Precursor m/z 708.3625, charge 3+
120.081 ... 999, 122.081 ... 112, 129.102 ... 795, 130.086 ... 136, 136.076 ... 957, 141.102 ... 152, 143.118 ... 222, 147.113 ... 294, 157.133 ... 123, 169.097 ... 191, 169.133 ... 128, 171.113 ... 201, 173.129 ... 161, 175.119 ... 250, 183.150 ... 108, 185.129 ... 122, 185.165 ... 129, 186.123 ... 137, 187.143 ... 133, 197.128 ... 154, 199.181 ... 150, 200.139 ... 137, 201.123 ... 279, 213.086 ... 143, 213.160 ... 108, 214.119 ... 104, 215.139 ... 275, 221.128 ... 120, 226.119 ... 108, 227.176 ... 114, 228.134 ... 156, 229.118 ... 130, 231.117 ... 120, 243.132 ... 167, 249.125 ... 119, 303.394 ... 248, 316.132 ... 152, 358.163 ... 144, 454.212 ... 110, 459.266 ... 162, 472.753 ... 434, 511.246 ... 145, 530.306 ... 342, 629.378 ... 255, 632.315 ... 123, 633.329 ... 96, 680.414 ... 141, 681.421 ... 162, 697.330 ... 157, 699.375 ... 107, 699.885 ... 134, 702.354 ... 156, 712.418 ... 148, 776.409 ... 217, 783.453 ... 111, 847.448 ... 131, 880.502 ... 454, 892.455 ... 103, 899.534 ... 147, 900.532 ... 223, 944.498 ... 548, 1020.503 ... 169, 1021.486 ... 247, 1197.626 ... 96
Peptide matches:
#1 LEDAVGLGGFGYPAM(ox)VAVNAR	good
Modified residues: oxidation on M15; Molecular formula: C94H147N25O29S; Monoisotopic mass: 2122.0517 Da; Intensity explained: 44%; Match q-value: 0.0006; Precursor neutral mass: 2122.066 Da
Explained peaks:
mz,ion
175.119,y1 +R
459.266,y4 +VNA
530.306,y5 +A
629.378,y6 +V
776.409,y7 +M(ox)
847.448,y8 +A
944.498,y9 +P
472.753,y9(2+)
243.132,b2 +LE
358.163,b3 +D
783.453,y8-CH4SO
880.502,y9-CH4SO
215.139,a2
702.354,prec-H2O(3+)
228.134,internal AVG
316.132,internal PAM(ox)
120.081,immonium F
136.076,immonium Y

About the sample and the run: Proteolytic enzyme: trypsin. The spectra were recorded with HCD fragmentation.